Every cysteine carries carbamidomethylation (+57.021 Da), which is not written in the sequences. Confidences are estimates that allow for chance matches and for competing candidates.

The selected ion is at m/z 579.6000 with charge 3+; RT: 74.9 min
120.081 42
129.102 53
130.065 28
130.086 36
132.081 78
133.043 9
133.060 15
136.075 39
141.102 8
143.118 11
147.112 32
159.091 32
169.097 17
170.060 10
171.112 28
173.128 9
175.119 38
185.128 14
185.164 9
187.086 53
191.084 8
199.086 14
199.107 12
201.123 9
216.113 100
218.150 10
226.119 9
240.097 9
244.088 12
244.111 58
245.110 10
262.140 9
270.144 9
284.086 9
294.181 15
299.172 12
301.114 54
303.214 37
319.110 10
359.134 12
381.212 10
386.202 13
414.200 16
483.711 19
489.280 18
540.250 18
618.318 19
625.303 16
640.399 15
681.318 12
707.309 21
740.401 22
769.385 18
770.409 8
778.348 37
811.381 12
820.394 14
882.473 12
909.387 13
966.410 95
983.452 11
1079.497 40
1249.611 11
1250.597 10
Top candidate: GWDQGLLGMCEGEKR with an M+1 precursor
Probability correct: 0.90
Other candidates: -
Modified residues: only the fixed ones
Monoisotopic mass: 1734.7818 Da
Explained intensity: 45%
Bonds covered: 11 of 14
From protein: Peptidyl-prolyl cis-trans isomerase FKBP2 (FKBP2, P26885)
Order not fixed by the main ion series: G1-W2, G5-L6, G12-E13
Annotated peaks:
133.043	immonium C(cam)
159.091	immonium W
175.119	y1
216.113	a2
244.111	b2
299.172	int. QGL
301.114	int. DQG
303.214	y2
359.134	b3
414.200	int. DQGL
483.711	y8 2+
489.280	y4
540.250	y9 2+
618.318	y5
625.303	y11 2+
778.348	y6
909.387	y7
966.410	y8
1079.497	y9
1249.611	y11

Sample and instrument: Organism of origin: Homo sapiens. The sample: material: cultured cells; fraction: HILIC fraction 11. The peptides come from proteins digested with trypsin. Ion dissociation was performed by HCD.